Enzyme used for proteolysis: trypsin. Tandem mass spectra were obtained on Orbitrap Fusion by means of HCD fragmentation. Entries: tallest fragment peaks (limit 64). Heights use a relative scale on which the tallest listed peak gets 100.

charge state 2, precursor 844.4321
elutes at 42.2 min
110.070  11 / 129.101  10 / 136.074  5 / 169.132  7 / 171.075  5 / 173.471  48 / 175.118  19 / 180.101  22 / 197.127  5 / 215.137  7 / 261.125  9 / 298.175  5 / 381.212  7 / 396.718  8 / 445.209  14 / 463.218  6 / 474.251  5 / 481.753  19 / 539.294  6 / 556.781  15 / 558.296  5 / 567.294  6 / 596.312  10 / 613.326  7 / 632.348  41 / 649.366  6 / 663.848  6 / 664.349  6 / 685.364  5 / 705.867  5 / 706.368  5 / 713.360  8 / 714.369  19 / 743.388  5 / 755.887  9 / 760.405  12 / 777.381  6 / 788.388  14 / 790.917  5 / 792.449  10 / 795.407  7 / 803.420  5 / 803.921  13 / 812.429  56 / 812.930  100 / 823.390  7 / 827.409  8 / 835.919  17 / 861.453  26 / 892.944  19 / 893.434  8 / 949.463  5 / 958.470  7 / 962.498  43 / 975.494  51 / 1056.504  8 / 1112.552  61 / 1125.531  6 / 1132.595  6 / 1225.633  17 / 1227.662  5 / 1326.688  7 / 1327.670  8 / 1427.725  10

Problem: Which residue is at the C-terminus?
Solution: The residue is arginine (R).

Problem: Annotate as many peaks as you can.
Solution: 110.070 Imm-H | 175.118 y1 | 197.127 b2-CH4SO | 215.137 TL internal | 261.125 b2 | 298.175 b3-CH4SO | 445.209 b4-H2O | 463.218 b4 | 556.781 y9++ | 558.296 b5-H2O | 613.326 y10++ | 632.348 y5 | 649.366 b6-CH4SO | 663.848 y11++ | 664.349 y11++ isotope | 685.364 a6 | 713.360 b6 | 714.369 y12++ | 760.405 y6 | 812.429 parent-CH4SO++ | 812.930 parent-CH4SO++ isotope | 827.409 b7 | 835.919 parent-NH3++ | 861.453 y7 | 958.470 y8-NH3 | 975.494 y8 | 1056.504 b9 | 1112.552 y9 | 1225.633 y10 | 1326.688 y11 | 1427.725 y12

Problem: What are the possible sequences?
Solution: LM(+15.99)TTLHNTQPNFVR
Estimated probability: 0.99

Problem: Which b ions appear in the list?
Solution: b2, b4, b6, b7 and b9.

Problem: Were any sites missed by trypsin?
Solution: No.

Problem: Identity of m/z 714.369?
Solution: What appears at m/z 714.369 is y12++, namely the last 12 residues (TTLHNTQPNFVR), charge 2+.